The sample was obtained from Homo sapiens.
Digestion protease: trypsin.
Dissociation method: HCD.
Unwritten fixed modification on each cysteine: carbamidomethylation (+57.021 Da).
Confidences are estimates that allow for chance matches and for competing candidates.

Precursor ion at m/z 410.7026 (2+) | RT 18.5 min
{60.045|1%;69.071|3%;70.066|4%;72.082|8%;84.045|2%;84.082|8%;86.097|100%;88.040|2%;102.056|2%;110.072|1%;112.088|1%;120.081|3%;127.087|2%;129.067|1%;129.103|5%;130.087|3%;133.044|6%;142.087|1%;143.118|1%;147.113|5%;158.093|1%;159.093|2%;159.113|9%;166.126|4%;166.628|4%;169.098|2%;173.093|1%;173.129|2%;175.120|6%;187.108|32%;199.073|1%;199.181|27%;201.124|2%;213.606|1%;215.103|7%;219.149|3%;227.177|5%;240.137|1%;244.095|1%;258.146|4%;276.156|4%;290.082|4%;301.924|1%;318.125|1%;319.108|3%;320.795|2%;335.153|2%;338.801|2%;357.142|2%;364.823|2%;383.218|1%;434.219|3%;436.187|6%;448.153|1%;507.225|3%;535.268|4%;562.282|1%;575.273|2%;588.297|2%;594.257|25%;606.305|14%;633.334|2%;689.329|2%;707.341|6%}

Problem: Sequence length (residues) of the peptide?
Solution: Length: 7 residues.

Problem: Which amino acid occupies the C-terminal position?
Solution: Arginine [R].

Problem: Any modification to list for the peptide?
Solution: No, there is none to report.

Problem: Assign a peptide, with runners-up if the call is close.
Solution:
1) DVATVCR [0.99]

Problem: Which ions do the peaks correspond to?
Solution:
imm(V)	72.082
a1	88.040
imm(R-NH3)	112.088
imm(C(cam))	133.044
y1-NH3	158.093
y1	175.120
a2	187.108
b2	215.103
a3	258.146
y2-NH3	318.125
y2	335.153
y3	434.219
y4	535.268
y5-H2O	588.297
y5	606.305

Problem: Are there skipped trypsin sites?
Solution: None.

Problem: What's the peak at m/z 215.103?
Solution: m/z 215.103 corresponds to b2, i.e. the first 2 residues (DV), charge 1+.

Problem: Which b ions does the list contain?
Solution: b2.

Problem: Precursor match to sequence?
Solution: Theoretical m/z 410.7027; mass error -0.3 ppm.